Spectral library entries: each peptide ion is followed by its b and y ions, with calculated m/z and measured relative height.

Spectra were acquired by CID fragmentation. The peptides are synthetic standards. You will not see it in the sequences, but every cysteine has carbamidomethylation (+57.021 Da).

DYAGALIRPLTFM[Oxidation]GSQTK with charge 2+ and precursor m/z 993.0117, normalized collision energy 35
279.098;1[b2]  350.135;1[b3]  376.219;2[y3]  407.156;2[b4]  463.251;6[y4]  478.193;8[b5]  479.261;3[b9^2+]  520.273;15[y5]  563.284;5[y10^2+]  586.327;15[b11^2+]
591.277;13[b6]  641.335;3[y11^2+]  667.308;16[y6]  704.361;17[b7]  733.379;5[b13^2+]  754.419;10[y13^2+]  789.937;5[y14^2+]  805.406;4[b15^2+]  814.376;10[y7]  818.448;12[y15^2+]
853.967;13[y16^2+]  860.462;83[b8]  869.435;10[b16^2+]  915.424;18[y8]  919.959;11[b17^2+]  935.498;100[y17^2+]  957.515;5[b9]  1028.508;3[y9]  1070.599;28[b10]  1125.561;41[y10]
1171.647;24[b11]  1281.662;30[y11]  1318.715;23[b12]  1394.746;8[y12]  1465.751;15[b13]  1507.830;6[y13]  1522.772;6[b14]  1578.867;2[y14]  1609.804;9[b15]  1635.889;2[y15]
1706.926;1[y16]  1737.863;12[b16]  1838.911;7[b17]  1869.989;1[y17]

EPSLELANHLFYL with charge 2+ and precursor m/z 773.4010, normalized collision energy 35
295.165;55[y2]  314.135;1[b3]  427.219;2[b4]  439.232;1[y7^2+]  442.234;5[y3]  495.774;1[y8^2+]  496.246;1[b9^2+]  552.788;7[b10^2+]  555.318;3[y4]  556.261;3[b5]
560.295;1[y9^2+]  626.322;25[b11^2+]  660.353;1[y11^2+]  669.345;4[b6]  692.377;5[y5]  707.854;100[b12^2+]  708.880;6[y12^2+]  740.383;5[b7]  806.420;11[y6]  854.425;1[b8]
877.457;20[y7]  990.541;17[y8]  991.484;8[b9]  1104.568;14[b10]  1119.583;9[y9]  1232.667;1[y10]  1251.637;80[b11]  1319.699;2[y11]  1414.700;2[b12]

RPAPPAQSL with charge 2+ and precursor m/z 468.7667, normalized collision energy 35
132.102;1[y1]  211.629;1[b4^2+]  219.134;42[y2]  254.161;30[b2]  260.156;3[b5^2+]  295.674;2[b6^2+]  325.198;22[b3]  347.193;8[y3]  359.703;19[b7^2+]  403.219;100[b8^2+]
422.251;4[b4]  515.282;3[y5]  519.304;1[b5]  590.341;19[b6]  612.335;23[y6]  683.372;20[y7]  718.399;74[b7]  780.425;2[y8]  805.432;12[b8]

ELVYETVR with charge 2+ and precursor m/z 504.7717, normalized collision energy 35
175.119;11[y1]  243.134;12[b2]  274.187;13[y2]  334.174;7[y5^2+]  342.202;9[b3]  375.235;62[y3]  383.708;30[y6^2+]  440.250;1[y7^2+]  504.278;1[y4]  505.266;1[b4]
634.308;2[b5]  667.341;100[y5]  735.356;1[b6]  766.409;26[y6]  834.424;1[b7]  879.493;1[y7]

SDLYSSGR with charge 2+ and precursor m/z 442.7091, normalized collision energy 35
175.119;12[y1]  203.066;20[b2]  232.140;6[y2]  285.138;4[y5^2+]  316.150;45[b3]  319.172;19[y3]  341.680;24[y6^2+]  399.193;35[y7^2+]  406.204;98[y4]  479.214;35[b4]
566.246;11[b5]  569.268;100[y5]  653.278;4[b6]  682.352;45[y6]  710.299;3[b7]  797.379;1[y7]

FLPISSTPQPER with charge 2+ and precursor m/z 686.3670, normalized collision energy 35
261.160;2[b2]  304.162;1[y2]  358.213;1[b3]  364.190;1[y6^2+]  401.214;4[y3]  451.222;1[y8^2+]  471.297;2[b4]  529.273;1[y4]  556.291;100[y10^2+]  558.329;4[b5]
612.833;1[y11^2+]  626.326;13[y5]  645.361;2[b6]  727.373;4[y6]  746.408;5[b7]  814.405;6[y7]  843.461;1[b8]  901.437;8[y8]  971.520;3[b9]  1014.521;1[y9]
1068.572;1[b10]  1111.574;7[y10]  1197.615;1[b11]  1224.658;1[y11]

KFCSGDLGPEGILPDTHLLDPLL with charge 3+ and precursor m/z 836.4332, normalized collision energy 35
245.186;1[y2]  342.239;9[y3]  348.145;1[b6^2+]  433.197;1[b8^2+]  436.201;1[b3]  457.266;9[y4]  461.274;1[y8^2+]  481.724;1[b9^2+]  523.233;1[b4]  546.245;1[b10^2+]
567.314;6[y10^2+]  570.350;1[y5]  574.756;1[b11^2+]  580.255;1[b5]  623.856;4[y11^2+]  631.298;6[b12^2+]  680.398;1[y12^2+]  683.434;1[y6]  687.840;17[b13^2+]  695.282;2[b6]
708.909;1[y13^2+]  736.366;1[b14^2+]  773.430;1[y14^2+]  793.880;4[b15^2+]  808.366;3[b7]  820.493;1[y7]  821.956;1[y15^2+]  844.403;1[b16^2+]  850.467;1[y16^2+]  865.387;1[b8]
912.933;1[b17^2+]  921.540;1[y8]  962.440;1[b9]  964.522;1[y18^2+]  969.475;3[b18^2+]  993.033;1[y19^2+]  1026.017;54[b19^2+]  1036.549;1[y20^2+]  1036.567;1[y9]  1083.530;100[b20^2+]
1091.483;1[b10]  1116.564;1[y21^2+]  1132.057;7[b21^2+]  1133.620;27[y10]  1148.504;1[b11]  1188.599;13[b22^2+]  1246.704;6[y11]  1261.588;3[b12]  1359.788;1[y12]  1374.672;3[b13]
1416.810;1[y13]  1471.725;1[b14]  1545.852;1[y14]  1586.752;1[b15]

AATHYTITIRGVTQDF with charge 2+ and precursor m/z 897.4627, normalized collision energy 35
281.113;1[y2]  381.188;6[b4]  409.172;2[y3]  468.251;1[y8^2+]  510.219;8[y4]  518.775;1[y9^2+]  544.251;16[b5]  564.812;1[b10^2+]  575.317;1[y10^2+]  593.322;2[b11^2+]
609.288;1[y5]  642.857;7[b12^2+]  645.299;11[b6]  666.309;2[y6]  693.380;11[b13^2+]  707.372;1[y12^2+]  757.410;23[b14^2+]  758.383;22[b7]  775.902;27[y13^2+]  814.923;100[b15^2+]
822.410;30[y7]  826.426;16[y14^2+]  859.431;7[b8]  861.944;4[y15^2+]  935.495;14[y8]  972.515;6[b9]  1036.542;41[y9]  1128.616;18[b10]  1149.626;21[y10]  1185.637;2[b11]
1250.674;48[y11]  1284.706;25[b12]  1385.754;6[b13]  1413.737;23[y12]  1513.812;1[b14]  1550.796;1[y13]  1628.839;1[b15]  1651.844;1[y14]

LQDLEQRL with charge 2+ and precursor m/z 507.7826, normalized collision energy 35
242.150;29[b2]  273.156;1[y4^2+]  288.203;6[y2]  329.698;1[y5^2+]  357.177;13[b3]  387.211;1[y6^2+]  416.262;14[y3]  442.235;24[b7^2+]  451.241;10[y7^2+]  470.261;7[b4]
545.304;20[y4]  599.304;5[b5]  658.388;14[y5]  727.362;2[b6]  773.415;100[y6]  883.463;1[b7]  901.474;2[y7]